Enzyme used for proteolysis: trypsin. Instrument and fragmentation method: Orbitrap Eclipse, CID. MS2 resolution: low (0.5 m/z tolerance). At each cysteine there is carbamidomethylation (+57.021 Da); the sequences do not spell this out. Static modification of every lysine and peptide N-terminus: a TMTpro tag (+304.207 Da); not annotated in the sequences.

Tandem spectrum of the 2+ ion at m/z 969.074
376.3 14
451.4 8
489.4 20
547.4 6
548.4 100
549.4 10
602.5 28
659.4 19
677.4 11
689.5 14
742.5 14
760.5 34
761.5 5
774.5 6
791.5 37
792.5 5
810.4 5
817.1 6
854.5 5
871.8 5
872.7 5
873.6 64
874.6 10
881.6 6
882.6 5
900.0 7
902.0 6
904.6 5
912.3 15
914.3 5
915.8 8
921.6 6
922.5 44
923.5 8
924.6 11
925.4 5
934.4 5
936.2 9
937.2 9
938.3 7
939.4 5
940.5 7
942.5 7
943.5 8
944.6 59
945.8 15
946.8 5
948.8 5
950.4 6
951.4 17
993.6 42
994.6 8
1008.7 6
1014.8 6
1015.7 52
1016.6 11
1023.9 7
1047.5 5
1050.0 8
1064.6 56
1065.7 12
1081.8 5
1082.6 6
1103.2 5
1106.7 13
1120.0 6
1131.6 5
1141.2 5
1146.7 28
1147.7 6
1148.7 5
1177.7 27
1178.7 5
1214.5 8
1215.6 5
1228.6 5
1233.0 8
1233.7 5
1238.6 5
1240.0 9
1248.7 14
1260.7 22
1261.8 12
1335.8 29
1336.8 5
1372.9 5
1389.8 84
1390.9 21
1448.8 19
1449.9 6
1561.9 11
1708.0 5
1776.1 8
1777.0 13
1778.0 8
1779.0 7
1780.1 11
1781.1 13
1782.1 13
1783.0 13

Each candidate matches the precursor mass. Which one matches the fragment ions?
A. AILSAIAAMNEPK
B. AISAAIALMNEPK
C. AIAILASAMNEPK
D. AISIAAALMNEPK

A. Matched b and y ions per candidate: 23 for A, 14 for B, 16 for C and 18 for D.

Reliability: 99%
Matched peaks:
376.3 b1
451.4 y1
489.4 b2
548.4 y2
549.4 y2 iso1
602.5 b3
659.4 y3-H2O or y10-H2O++
677.4 y3
689.5 b4
742.5 b5-H2O
760.5 b5
761.5 b5 iso1
774.5 y4-NH3
791.5 y4
792.5 y4 iso1
873.6 b6
874.6 b6 iso1
904.6 y5-H2O
922.5 y5
923.5 y5 iso1
944.6 b7
945.8 b7 iso1
993.6 y6
994.6 y6 iso1
1015.7 b8
1016.6 b8 iso1
1064.6 y7
1065.7 y7 iso1
1146.7 b9
1147.7 b9 iso1
1177.7 y8
1178.7 y8 iso1
1248.7 y9
1260.7 b10
1261.8 b10 iso1
1335.8 y10
1336.8 y10 iso1
1372.9 b11-NH3
1389.8 b11
1390.9 b11 iso1
1448.8 y11
1449.9 y11 iso1
1561.9 y12